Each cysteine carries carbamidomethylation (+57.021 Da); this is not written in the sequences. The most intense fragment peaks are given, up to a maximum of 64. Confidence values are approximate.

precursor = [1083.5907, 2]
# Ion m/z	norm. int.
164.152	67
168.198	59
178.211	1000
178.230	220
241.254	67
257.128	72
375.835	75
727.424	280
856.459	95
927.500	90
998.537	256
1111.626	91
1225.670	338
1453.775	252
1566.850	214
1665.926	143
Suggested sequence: MIAGQVLDINLAAEPK(gg)VNR 99%
Precursor error: +1.9 ppm
Intensity explained: 53%
Bonds covered: 9 of 18
Precursor neutral mass: 2165.167 Da
Ion assignments: 727.424 y5+, 856.459 y6+, 927.500 y7+, 998.537 y8+, 1111.626 y9+, 1225.670 y10+, 1453.775 y12+, 1566.850 y13+, 1665.926 y14+

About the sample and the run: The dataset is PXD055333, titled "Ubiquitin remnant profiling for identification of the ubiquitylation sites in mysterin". Sample from Homo sapiens. Experimental condition: strain: HEK293T; material: cells; genotype: mysterin RZ finger mutant (H4509A) overexpression; extract: K-ε-GG ubiquitin remnant peptide enrichment. Cleaved with trypsin. Recorded with HCD fragmentation (instrument: Orbitrap Fusion Lumos).